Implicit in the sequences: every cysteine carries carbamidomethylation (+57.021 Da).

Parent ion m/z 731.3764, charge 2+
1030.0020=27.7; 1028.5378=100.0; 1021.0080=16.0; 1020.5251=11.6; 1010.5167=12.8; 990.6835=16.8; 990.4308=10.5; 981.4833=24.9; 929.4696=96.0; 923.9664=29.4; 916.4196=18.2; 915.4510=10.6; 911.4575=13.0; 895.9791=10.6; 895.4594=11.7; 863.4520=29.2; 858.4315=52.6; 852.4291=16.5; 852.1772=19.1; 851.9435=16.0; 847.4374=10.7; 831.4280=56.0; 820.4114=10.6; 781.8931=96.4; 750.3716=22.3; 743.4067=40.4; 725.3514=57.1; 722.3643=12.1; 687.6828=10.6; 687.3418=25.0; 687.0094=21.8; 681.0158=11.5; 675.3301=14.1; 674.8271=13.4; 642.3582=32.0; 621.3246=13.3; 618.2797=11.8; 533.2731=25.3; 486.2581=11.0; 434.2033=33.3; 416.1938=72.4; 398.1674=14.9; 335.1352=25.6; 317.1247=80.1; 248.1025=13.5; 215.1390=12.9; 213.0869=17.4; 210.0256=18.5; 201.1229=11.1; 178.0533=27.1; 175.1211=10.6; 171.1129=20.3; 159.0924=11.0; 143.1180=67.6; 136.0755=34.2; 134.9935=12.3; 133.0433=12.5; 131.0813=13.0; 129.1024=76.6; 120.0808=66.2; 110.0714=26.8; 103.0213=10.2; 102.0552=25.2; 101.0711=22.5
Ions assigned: {"y1 +R": 175.1211, "y5": 642.3582, "y6 +T": 743.4067, "y7 +D": 858.4315, "y8 +A": 929.4696, "y9 +V": 1028.5378, "b2 +(+43.01)-GF": 248.1025, "b3 +S": 335.1352, "b4 +V": 434.2033, "b5 +V": 533.2731, "y8-H2O": 911.4575, "b3-H2O": 317.1247, "b4-H2O": 416.1938, "prec-H2O++": 722.3643, "imm. Q": 101.0711, "imm. E": 102.0552, "imm. F": 120.0808}
Best candidate: (+43.01)-GFSVVADTPELQR [0.85] / another sequence or form [0.15]
Modifications: carbamylation on the N-terminus | Formula: C63H100N18O22 | Matched intensity: 41% | Bonds covered: 8 of 12 | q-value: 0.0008 | Protein: LIM and SH3 domain protein 1 (LASP1, Q14847) | Residues: 97-109

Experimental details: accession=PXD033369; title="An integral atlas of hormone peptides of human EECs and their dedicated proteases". Biological source: Homo sapiens. Digestion protease: trypsin. Measurements were performed with Orbitrap Exploris 480 as the instrument.